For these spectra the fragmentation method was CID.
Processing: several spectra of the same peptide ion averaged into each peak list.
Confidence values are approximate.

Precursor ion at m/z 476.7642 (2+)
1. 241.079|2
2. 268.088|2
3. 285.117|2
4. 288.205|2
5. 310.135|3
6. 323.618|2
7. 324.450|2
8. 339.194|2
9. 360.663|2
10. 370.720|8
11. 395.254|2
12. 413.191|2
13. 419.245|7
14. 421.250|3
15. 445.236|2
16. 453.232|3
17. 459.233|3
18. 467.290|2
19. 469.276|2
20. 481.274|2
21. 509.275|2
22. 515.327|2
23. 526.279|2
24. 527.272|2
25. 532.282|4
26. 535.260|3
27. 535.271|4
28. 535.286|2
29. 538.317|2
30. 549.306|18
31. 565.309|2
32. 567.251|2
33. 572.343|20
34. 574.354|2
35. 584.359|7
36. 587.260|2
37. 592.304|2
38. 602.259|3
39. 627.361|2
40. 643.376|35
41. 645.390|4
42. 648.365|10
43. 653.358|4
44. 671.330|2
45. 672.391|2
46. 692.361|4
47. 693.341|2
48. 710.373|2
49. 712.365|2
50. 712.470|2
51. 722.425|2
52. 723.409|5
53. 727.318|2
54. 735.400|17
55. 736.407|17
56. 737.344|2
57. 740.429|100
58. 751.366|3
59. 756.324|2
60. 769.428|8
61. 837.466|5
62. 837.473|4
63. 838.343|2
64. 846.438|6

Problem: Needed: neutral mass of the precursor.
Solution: The calculation (m/z − 1.00728) × 2 returns 951.514 Da.

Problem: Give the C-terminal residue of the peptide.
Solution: Arginine, i.e. R.

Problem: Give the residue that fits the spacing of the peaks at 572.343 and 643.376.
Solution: Subtraction gives 71.033, which matches the residue mass of alanine (A) (71.037).

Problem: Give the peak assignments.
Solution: y2+ = 288.205, b3+ = 310.135, y7++ = 370.720, y8++ = 419.245, int(PAGVQ) = 453.232, y4+ = 515.327, y5+ = 572.343, y6+ = 643.376, y7-NH3+ = 723.409, y7+ = 740.429, y8+ = 837.473

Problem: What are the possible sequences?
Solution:
1. DPPAGVQIR (0.99)

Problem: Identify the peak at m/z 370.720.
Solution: The ion at m/z 370.720 is y7++, corresponding to the last 7 residues (PAGVQIR), charge 2+.

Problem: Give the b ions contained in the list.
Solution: b3.

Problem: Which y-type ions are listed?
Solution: y2, y4, y5, y6, y7 and y8.

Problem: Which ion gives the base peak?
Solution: The identity of the m/z 740.429 peak is y7+: the last 7 residues (PAGVQIR), charge 1+.